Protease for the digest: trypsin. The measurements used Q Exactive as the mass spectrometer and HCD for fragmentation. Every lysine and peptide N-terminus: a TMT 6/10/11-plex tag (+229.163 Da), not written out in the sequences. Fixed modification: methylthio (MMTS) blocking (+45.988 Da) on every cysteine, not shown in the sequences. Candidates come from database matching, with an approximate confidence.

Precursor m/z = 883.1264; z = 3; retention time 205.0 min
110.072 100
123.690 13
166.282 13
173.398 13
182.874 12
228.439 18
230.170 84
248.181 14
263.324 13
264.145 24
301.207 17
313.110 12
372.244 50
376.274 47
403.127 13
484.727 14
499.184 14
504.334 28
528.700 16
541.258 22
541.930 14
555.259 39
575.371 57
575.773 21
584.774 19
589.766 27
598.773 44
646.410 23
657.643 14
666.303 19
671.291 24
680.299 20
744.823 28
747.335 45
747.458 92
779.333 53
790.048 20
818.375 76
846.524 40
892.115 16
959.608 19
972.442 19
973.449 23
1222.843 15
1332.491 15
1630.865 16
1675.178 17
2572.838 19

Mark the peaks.
376.274 is y1; 504.334 is y2; 575.371 is y3; 646.410 is y4; 747.458 is y5; 846.524 is y6; 959.608 is y7; 301.207 is b1; 372.244 is b2; 747.335 is b5; 818.375 is b6; 972.442 is b8; 555.259 is b9^2+; 598.773 is b10^2+; 680.299 is b11^2+; 744.823 is b12^2+; 589.766 is b10-18^2+; 779.333 is b13-18^2+; 110.072 is imm(H); 230.170 is whole tag; 973.449 is b8 isotope

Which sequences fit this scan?
* AAPCEAPGHSYESLLVTAAQK (99%)

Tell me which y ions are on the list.
y1, y2, y3, y4, y5, y6 and y7.

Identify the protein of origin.
Heteroous nuclear ribonucleoprotein L (HNRNPL, G1U3I5), residues 595 to 615.

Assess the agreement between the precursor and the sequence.
Theoretical m/z = 883.1257, thus error = +0.8 ppm.